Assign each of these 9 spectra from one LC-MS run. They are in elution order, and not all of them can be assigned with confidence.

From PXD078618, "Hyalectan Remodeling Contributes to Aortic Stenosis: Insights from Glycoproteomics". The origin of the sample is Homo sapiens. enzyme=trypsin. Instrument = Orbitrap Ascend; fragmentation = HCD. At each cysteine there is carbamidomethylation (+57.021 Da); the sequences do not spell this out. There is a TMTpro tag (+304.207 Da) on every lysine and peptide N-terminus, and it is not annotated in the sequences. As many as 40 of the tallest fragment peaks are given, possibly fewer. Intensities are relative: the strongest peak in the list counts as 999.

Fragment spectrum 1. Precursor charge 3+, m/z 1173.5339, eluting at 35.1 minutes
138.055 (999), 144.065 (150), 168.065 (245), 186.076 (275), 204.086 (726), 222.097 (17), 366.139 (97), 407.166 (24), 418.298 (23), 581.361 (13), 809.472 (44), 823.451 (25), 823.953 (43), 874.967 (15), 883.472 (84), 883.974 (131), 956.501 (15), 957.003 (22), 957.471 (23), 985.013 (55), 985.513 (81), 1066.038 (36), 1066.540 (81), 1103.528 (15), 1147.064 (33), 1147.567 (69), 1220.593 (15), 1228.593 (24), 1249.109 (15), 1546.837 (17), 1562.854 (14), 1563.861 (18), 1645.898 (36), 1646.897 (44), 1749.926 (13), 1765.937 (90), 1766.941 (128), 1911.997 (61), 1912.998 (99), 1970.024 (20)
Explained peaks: 418.298 b1, 581.361 b2, 809.472 b4, 138.055 ox HexNAc fragment, 144.065 ox HexNAc fragment, 168.065 ox HexNAc-2H2O, 186.076 ox HexNAc-H2O, 204.086 ox HexNAc, 366.139 ox HexHexNAc, 883.472 Y1++, 956.501 Y1+Fuc++, 985.013 Y2++, 1066.038 Y3++, 1147.064 Y4++, 1562.854 Y0, 1765.937 Y1, 1911.997 Y1+Fuc, 883.974 Y1++ iso1, 957.003 Y1+Fuc++ iso1, 985.513 Y2++ iso1, 1066.540 Y3++ iso1, 1147.567 Y4++ iso1, 1563.861 Y0 iso1, 1766.941 Y1 iso1, 1912.998 Y1+Fuc iso1
Interpretation: LYLDHNNLTR carrying about 1956 Da of N-glycan of unsettled composition - very likely, 90%

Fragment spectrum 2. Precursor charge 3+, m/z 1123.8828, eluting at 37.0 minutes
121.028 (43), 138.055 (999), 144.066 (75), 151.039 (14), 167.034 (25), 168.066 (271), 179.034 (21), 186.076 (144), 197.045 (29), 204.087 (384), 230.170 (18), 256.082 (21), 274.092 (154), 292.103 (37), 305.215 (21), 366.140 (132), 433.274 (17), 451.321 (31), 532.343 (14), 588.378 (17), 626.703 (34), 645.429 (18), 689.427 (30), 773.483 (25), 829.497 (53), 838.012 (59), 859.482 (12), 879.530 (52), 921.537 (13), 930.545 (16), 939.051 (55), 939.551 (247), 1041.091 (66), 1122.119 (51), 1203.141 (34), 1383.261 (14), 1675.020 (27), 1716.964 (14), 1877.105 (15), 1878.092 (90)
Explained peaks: 451.321 y1, 588.378 y2, 689.427 y3, 433.274 b1, 532.343 b2, 645.429 b3, 773.483 b4, 138.055 ox HexNAc fragment, 144.066 ox HexNAc fragment, 168.066 ox HexNAc-2H2O, 186.076 ox HexNAc-H2O, 204.087 ox HexNAc, 274.092 ox NeuAc-H2O, 292.103 ox NeuAc, 366.140 ox HexHexNAc, 626.703 Y1+++, 838.012 Y0++, 939.551 Y1++, 1041.091 Y2++, 1122.119 Y3++, 1203.141 Y4++, 1675.020 Y0, 1878.092 Y1, 305.215 whole tag
Interpretation: QVIQNVTHK with an N-glycan of about 1695 Da, composition not settled - very likely, 90%

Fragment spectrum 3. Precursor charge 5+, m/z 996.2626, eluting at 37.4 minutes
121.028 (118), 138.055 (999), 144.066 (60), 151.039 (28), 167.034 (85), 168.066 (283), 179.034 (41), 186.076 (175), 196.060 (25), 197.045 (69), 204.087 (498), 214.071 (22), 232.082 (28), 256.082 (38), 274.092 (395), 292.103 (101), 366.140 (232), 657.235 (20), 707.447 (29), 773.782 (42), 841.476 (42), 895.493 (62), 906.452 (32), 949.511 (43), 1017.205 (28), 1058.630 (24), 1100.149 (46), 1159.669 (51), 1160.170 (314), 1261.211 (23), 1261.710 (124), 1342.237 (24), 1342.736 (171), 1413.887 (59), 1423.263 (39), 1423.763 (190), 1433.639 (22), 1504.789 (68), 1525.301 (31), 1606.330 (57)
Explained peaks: -
Interpretation: no confident match

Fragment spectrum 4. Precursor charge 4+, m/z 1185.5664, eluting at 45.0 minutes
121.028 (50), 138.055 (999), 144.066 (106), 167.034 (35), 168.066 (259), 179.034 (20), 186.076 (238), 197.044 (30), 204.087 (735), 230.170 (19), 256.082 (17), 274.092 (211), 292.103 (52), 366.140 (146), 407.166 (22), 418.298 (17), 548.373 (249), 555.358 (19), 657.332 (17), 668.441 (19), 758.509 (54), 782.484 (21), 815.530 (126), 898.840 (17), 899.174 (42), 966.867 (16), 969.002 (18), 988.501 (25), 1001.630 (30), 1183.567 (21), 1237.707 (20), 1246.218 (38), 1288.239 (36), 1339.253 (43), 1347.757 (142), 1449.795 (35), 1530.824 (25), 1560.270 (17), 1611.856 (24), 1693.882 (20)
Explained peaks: 548.373 y2, 758.509 y4, 815.530 y5, 1001.630 y7, 418.298 b1, 555.358 b2, 668.441 b3, 782.484 b4, 138.055 ox HexNAc fragment, 144.066 ox HexNAc fragment, 168.066 ox HexNAc-2H2O, 186.076 ox HexNAc-H2O, 204.087 ox HexNAc, 274.092 ox NeuAc-H2O, 292.103 ox NeuAc, 366.140 ox HexHexNAc, 898.840 Y1+++, 1246.218 Y0++, 1347.757 Y1++, 899.174 Y1+++ iso1
Interpretation: LHINHNN[+2245.7990]LTESVGPLPK isolated at M+2 - very likely, 90%
Chemical formula: C185[13C]14H324N34[15N]4O92; Monoisotopic mass: 4736.2194 Da; Explained intensity: 87%; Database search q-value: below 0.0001

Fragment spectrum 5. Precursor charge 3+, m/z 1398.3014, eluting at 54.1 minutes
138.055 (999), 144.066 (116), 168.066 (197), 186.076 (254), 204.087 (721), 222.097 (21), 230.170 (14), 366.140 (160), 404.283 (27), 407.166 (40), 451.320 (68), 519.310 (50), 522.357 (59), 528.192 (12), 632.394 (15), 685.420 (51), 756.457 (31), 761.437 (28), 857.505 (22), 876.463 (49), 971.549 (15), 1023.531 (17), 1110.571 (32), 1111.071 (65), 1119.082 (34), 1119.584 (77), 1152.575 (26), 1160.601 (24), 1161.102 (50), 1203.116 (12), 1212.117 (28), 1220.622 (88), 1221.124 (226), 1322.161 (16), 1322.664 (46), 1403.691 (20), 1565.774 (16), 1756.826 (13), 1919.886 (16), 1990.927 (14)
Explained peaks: 451.320 y1, 522.357 y2, 685.420 y3, 756.457 y4, 857.505 y5, 971.549 y6, 404.283 b1, 519.310 b2, 632.394 b3, 761.437 b4, 876.463 b5, 1023.531 b6, 1152.575 b7, 138.055 ox HexNAc fragment, 144.066 ox HexNAc fragment, 168.066 ox HexNAc-2H2O, 186.076 ox HexNAc-H2O, 204.087 ox HexNAc, 366.140 ox HexHexNAc, 528.192 ox Hex2HexNAc, 1119.082 Y0++, 1220.622 Y1++, 1322.161 Y2++, 1119.584 Y0++ iso1, 1221.124 Y1++ iso1, 1322.664 Y2++ iso1
Interpretation: VDLEDFENNTAYAK plus an N-glycan near 1956 Da; its composition is open - very likely, 90%

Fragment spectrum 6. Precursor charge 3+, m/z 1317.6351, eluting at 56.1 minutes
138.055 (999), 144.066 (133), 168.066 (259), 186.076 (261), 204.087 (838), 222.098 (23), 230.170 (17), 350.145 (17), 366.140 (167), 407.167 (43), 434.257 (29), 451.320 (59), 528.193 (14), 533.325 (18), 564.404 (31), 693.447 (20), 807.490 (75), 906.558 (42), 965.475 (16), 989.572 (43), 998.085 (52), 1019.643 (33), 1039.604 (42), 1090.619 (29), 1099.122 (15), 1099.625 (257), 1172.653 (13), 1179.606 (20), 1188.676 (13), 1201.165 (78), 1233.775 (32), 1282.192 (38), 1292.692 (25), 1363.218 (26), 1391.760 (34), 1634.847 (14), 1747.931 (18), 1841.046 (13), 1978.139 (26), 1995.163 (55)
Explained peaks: 451.320 y1, 564.404 y2, 693.447 y3, 807.490 y4, 906.558 y5, 1019.643 y6, 1233.775 y8, 434.257 b1, 533.325 b2, 1188.676 b8, 138.055 ox HexNAc fragment, 144.066 ox HexNAc fragment, 168.066 ox HexNAc-2H2O, 186.076 ox HexNAc-H2O, 204.087 ox HexNAc, 366.140 ox HexHexNAc, 528.193 ox Hex2HexNAc, 998.085 Y0++, 1099.625 Y1++, 1172.653 Y1+Fuc++, 1201.165 Y2++, 1282.192 Y3++, 1363.218 Y4++, 1995.163 Y0
Interpretation: EVNDTLLVNELK with an N-glycan of about 1956 Da, composition not settled - very likely, 90%

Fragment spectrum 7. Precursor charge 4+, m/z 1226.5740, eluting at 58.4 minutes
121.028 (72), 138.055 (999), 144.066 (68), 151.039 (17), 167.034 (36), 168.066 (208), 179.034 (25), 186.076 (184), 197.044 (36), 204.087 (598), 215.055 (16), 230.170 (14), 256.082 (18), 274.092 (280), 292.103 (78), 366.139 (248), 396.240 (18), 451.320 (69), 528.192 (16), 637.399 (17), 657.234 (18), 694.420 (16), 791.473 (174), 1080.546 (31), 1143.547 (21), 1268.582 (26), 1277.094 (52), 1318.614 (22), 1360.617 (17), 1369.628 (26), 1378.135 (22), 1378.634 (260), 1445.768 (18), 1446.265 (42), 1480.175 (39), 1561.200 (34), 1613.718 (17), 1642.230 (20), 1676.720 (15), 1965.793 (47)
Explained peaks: -
Interpretation: no reliable match

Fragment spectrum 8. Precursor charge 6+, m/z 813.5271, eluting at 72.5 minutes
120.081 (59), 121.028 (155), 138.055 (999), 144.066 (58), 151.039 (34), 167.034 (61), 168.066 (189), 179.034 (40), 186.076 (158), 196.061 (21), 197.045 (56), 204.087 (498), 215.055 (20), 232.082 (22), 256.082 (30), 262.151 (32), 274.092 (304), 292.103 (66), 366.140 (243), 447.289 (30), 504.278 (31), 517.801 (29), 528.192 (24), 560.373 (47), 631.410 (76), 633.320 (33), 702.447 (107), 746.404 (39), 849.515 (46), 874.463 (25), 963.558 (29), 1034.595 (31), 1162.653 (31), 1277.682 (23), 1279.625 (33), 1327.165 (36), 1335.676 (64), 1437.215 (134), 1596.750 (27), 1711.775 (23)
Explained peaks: -
Interpretation: no reliable match

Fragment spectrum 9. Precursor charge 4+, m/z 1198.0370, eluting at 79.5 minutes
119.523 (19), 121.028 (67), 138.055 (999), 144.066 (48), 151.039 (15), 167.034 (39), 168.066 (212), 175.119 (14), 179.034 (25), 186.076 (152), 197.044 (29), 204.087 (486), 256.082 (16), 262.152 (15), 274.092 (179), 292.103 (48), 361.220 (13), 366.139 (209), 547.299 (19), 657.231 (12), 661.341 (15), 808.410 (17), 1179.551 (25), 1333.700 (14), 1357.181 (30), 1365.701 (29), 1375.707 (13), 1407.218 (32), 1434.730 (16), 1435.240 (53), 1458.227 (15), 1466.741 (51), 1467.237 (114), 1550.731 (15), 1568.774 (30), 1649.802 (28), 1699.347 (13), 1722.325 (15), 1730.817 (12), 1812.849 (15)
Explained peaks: -
Interpretation: unidentified